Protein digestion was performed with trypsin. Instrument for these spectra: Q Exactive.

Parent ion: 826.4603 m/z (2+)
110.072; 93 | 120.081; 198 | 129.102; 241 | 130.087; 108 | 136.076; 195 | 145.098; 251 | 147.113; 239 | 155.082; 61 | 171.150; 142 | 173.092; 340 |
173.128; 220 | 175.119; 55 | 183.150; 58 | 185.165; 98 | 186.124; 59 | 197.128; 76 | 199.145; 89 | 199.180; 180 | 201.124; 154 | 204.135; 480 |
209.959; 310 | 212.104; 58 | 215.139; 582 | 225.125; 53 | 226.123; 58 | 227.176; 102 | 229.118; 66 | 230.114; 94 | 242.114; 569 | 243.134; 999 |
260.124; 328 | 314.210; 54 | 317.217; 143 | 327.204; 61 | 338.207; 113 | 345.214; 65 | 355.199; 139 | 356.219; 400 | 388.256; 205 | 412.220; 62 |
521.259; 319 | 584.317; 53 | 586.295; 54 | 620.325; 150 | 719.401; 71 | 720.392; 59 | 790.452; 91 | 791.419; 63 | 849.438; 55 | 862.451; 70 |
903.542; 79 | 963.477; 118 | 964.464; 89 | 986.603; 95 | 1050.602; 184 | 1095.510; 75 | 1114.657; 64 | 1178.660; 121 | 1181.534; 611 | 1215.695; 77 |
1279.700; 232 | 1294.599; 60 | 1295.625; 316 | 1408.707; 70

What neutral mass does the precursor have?
1650.906 Da [(m/z − 1.00728) × 2].

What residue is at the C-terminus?
Lysine (K).

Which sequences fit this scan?
TASITGAFLAM(+15.99)AIAIGK 99%

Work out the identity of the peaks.
y1 +K at 147.113 | y2 +G at 204.135 | y3 +I at 317.217 | y4 +A at 388.256 | y7 +M(+15.99)AI at 719.401 | y8 +A at 790.452 | y9 +L at 903.542 | y10 +F at 1050.602 | y12 +GA at 1178.660 | y13 +T at 1279.700 | b2 +TA at 173.092 | b3 +S at 260.124 | y1-H2O at 129.102 | y1-NH3 at 130.087 | y2-H2O at 186.124 | y10-CH4SO at 986.603 | y12-CH4SO at 1114.657 | b2-H2O at 155.082 | b3-H2O at 242.114 | b4-H2O at 355.199 | a2 at 145.098 | int. TGA-H2O at 212.104 | int. TGA at 230.114 | imm(F) at 120.081

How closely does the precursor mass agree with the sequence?
The error is +2.8 ppm, given a calculated m/z of 826.4580.

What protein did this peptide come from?
Ribonuclease PH (rph, P28619), residues 127 to 143.